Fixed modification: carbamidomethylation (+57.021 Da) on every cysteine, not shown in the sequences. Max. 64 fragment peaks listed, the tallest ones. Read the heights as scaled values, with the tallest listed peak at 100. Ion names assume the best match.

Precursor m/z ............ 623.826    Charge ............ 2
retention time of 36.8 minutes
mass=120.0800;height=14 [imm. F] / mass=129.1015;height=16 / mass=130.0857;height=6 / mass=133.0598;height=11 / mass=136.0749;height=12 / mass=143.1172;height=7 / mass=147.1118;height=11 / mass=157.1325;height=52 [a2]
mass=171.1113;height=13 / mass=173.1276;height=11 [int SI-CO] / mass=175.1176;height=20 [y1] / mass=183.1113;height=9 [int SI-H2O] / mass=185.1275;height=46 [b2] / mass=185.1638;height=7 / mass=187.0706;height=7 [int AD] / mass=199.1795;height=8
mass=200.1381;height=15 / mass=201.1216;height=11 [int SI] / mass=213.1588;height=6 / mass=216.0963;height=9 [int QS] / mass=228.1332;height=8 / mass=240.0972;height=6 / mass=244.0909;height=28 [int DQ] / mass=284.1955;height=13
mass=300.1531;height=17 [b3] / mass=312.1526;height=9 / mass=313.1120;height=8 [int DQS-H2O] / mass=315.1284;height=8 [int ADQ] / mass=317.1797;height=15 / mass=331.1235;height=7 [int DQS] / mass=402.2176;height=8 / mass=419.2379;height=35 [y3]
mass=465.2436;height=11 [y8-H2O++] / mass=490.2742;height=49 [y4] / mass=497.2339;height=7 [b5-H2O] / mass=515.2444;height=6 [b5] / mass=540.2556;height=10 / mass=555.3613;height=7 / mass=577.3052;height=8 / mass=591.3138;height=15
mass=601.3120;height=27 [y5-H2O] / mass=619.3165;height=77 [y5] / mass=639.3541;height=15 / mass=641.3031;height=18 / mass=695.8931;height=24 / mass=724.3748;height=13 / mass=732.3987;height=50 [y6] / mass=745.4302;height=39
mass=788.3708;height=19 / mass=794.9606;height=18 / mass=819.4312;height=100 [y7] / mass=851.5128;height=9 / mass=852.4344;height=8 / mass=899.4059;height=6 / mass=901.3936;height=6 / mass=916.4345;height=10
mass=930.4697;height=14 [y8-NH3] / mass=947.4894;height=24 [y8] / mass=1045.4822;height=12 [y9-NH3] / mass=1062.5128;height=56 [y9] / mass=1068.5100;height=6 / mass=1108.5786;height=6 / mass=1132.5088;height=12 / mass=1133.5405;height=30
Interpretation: LADQSIEAPFR (very high, 99%)
Mods: none
Calculated monoisotopic mass: 1245.6354 Da
Bonds covered: 8 of 10
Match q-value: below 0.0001
Source protein: PH domain-containing protein (tbc-2, Q23419)
Species: Caenorhabditis elegans
Precursor neutral mass: 1245.637 Da

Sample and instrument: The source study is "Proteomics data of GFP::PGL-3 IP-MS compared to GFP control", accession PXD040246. The sample was prepared from Caenorhabditis elegans. Experimental condition: material: embryos; treatment: heat stress (26 °C); extract: GFP-Trap immunoprecipitation. Proteins were subjected to digestion with trypsin. Instrument and fragmentation method: Orbitrap Exploris 480, HCD.